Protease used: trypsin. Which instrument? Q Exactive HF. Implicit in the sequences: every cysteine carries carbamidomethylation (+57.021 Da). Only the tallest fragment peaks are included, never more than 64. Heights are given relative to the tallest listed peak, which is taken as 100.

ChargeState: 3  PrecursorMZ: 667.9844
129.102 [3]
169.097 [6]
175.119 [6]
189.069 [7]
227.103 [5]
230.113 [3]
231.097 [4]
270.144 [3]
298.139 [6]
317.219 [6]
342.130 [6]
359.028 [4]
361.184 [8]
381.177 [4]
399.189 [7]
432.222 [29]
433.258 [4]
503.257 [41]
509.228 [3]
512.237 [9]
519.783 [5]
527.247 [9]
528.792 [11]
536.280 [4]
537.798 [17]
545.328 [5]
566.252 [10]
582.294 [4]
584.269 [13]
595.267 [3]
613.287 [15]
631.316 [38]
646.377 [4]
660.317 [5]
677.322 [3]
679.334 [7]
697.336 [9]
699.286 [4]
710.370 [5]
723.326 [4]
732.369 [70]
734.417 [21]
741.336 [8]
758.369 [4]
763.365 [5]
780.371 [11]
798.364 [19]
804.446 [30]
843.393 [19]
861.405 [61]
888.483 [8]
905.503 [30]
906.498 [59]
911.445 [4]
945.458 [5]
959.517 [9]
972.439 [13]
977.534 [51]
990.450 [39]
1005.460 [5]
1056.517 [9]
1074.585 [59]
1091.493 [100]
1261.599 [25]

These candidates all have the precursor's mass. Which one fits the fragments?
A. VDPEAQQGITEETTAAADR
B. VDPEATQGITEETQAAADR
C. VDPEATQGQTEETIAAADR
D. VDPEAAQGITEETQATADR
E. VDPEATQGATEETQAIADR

B (VDPEATQGITEETQAAADR).

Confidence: 99%
Fragment annotation:
175.119 → y1
227.103 → int(PE)
230.113 → int(TQ)
231.097 → int(TE)
298.139 → int(PEA)
342.130 → int(DPE)
361.184 → y3
399.189 → int(PEAT)
432.222 → y4
503.257 → y5
512.237 → b5
527.247 → int(PEATQ)
584.269 → int(PEATQG)
595.267 → b6-H2O
613.287 → b6
631.316 → y6
723.326 → b7-H2O
732.369 → y7
741.336 → b7
798.364 → b8
843.393 → y8-H2O
861.405 → y8
911.445 → b9
972.439 → y9-H2O
990.450 → y9
1091.493 → y10
1261.599 → y12